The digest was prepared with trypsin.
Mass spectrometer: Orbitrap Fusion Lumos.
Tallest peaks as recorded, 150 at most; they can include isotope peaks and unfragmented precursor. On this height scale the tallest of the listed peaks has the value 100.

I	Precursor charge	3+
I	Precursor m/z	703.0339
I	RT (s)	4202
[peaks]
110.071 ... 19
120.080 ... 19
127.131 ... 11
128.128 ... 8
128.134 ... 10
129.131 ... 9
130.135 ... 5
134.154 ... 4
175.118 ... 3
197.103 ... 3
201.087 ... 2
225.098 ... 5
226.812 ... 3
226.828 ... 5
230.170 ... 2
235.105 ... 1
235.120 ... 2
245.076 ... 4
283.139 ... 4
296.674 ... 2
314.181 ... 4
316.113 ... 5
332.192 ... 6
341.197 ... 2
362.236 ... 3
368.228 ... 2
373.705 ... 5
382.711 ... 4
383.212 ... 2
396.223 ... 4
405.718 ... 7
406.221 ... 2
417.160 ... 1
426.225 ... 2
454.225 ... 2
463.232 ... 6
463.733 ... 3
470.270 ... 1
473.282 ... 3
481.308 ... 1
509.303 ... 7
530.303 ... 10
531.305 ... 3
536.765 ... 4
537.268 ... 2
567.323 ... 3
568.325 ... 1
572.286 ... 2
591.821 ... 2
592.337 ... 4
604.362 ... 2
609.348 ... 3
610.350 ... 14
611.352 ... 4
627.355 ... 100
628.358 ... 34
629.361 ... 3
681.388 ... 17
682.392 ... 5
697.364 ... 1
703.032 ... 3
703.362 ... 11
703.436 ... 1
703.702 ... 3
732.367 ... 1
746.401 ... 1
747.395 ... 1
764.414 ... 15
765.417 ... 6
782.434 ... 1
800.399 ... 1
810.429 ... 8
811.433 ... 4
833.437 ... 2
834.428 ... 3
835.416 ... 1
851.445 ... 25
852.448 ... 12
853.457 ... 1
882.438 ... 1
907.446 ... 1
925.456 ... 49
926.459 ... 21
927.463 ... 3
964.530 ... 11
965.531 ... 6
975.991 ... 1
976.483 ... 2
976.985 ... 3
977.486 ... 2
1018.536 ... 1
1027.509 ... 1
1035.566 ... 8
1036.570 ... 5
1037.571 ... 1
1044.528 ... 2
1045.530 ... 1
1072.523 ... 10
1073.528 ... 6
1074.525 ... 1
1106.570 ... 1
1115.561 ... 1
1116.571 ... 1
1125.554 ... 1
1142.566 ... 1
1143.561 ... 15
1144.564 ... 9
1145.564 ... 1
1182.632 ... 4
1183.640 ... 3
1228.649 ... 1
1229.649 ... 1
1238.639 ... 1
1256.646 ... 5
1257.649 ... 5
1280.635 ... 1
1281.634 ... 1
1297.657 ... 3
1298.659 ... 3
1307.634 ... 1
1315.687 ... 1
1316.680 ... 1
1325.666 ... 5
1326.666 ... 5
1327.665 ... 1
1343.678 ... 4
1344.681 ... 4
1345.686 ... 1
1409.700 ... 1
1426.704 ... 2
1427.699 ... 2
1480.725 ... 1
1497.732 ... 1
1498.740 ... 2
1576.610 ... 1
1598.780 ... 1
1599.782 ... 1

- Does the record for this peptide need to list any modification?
  Yes. Reportable: a TMTpro tag on the N-terminus.

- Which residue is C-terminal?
  The residue is arginine (R).

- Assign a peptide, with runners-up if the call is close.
  1. [TMTpro]-GFTAEDFALSHPGGALGR (prob. 99%)

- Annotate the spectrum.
  110.07: imm. H
120.08: imm. F
127.13: reporter ion
128.13: reporter ion
128.13: reporter ion
129.13: reporter ion
130.14: reporter ion
134.15: reporter ion
175.12: y1
197.10: internal SH-CO
201.09: internal AE
225.10: internal SH
235.12: internal HP
245.08: internal ED
283.14: internal PGGA
314.18: y7++
316.11: internal AED
362.24: b1
382.71: y8++
383.21: y8++ 13C
396.22: internal PGGAL
417.16: internal TAED
426.23: y9++
473.28: y5
481.31: a2
509.30: b2
530.30: y6
531.31: y6 13C
591.82: y12++
592.34: b3-H2O
610.35: b3
611.35: b3 13C
627.36: y7
628.36: y7 13C
629.36: y7 13C2
681.39: b4
682.39: b4 13C
697.36: parent-NH3+++
703.03: parent+++
764.41: y8
765.42: y8 13C
782.43: a5
810.43: b5
811.43: b5 13C
833.44: y9-H2O
851.45: y9
852.45: y9 13C
853.46: y9 13C2
907.45: b6-H2O
925.46: b6
926.46: b6 13C
927.46: b6 13C2
964.53: y10
965.53: y10 13C
1018.54: y11-NH3
1035.57: y11
1036.57: y11 13C
1037.57: y11 13C2
1044.53: a7
1045.53: a7 13C
1072.52: b7
1073.53: b7 13C
1074.53: b7 13C2
1115.56: a8
1116.57: a8 13C
1125.55: b8-H2O
1143.56: b8
1144.56: b8 13C
1145.56: b8 13C2
1182.63: y12
1183.64: y12 13C
1228.65: a9
1229.65: a9 13C
1238.64: b9-H2O
1256.65: b9
1257.65: b9 13C
1280.64: y13-NH3
1281.63: y13-NH3 13C
1297.66: y13
1298.66: y13 13C
1315.69: a10
1316.68: a10 13C
1325.67: b10-H2O
1326.67: b10-H2O 13C
1327.67: b10-H2O 13C2
1343.68: b10
1344.68: b10 13C
1345.69: b10 13C2
1426.70: y14
1427.70: y14 13C
1480.73: b11
1497.73: y15
1498.74: y15 13C
1598.78: y16
1599.78: y16 13C